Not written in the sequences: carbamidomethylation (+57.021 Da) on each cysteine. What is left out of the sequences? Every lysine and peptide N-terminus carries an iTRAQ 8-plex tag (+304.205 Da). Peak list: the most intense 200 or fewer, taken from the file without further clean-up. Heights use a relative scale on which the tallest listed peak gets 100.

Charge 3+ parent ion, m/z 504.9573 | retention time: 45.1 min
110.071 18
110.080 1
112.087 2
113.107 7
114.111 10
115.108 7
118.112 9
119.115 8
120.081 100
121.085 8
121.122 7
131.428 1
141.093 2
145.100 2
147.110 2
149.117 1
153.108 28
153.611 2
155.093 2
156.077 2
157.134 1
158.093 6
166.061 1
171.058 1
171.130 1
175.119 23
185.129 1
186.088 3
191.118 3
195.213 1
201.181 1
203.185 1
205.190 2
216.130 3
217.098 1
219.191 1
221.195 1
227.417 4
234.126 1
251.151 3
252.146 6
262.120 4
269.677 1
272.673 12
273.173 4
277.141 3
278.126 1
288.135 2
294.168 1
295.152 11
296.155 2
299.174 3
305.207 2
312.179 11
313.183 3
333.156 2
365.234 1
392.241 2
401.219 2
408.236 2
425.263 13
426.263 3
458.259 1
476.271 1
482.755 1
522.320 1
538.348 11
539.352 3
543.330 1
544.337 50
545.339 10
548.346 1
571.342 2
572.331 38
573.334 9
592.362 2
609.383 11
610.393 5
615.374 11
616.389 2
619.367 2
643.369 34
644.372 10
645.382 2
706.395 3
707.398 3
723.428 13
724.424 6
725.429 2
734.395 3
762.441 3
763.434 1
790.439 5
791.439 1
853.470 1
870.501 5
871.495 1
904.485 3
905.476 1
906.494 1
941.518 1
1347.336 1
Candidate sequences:
  D[-18.0106]GLAFNALIHR 0.85
  other 0.15
Modifications: dehydration on D1
Chemical formula: C62[13C]7H109N20[15N]O17
Theoretical neutral mass: 1511.8516 Da
Error: -1.0 ppm
Share of listed intensity explained: 63%
Neutral mass: 1511.850 Da
Stretches of unproven order: D1-L3
Peak identities:
* 175.12 = y1
* 312.18 = y2
* 425.26 = y3
* 538.35 = y4
* 269.68 = y4(2+)
* 609.38 = y5
* 723.43 = y6
* 870.50 = y7
* 941.52 = y8
* 572.33 = b3
* 643.37 = b4
* 790.44 = b5
* 904.49 = b6
* 158.09 = y1-NH3
* 294.17 = y2-H2O
* 295.15 = y2-NH3
* 408.24 = y3-NH3
* 592.36 = y5-NH3
* 706.40 = y6-NH3
* 853.47 = y7-NH3
* 544.34 = a3
* 615.37 = a4
* 762.44 = a5
* 157.13 = int. LA-CO
* 185.13 = int. LA
* 186.09 = int. NA
* 234.13 = int. FN-CO
* 251.15 = int. IH
* 262.12 = int. FN
* 299.17 = int. NAL
* 333.16 = int. AFN
* 110.07 = imm(H)
* 112.09 = imm(R-NH3)
* 113.11 = tag reporter
* 114.11 = tag reporter
* 115.11 = tag reporter
* 118.11 = tag reporter
* 119.12 = tag reporter
* 121.12 = tag reporter
* 296.16 = y2-NH3 13C
* 313.18 = y2 13C
* 426.26 = y3 13C
* 539.35 = y4 13C
* 545.34 = a3 13C
* 573.33 = b3 13C
* 644.37 = b4 13C
* 645.38 = b4 13C2
* 707.40 = y6-NH3 13C
* 724.42 = y6 13C
* 725.43 = y6 13C2
* 791.44 = b5 13C

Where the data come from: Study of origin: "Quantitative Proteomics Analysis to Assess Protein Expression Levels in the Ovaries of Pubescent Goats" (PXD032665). Sample organism: Capra hircus. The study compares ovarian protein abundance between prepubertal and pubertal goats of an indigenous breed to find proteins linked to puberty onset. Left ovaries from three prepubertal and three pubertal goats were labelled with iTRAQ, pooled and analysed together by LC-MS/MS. Proteins were subjected to digestion with trypsin. Acquisition was done on Q Exactive HF.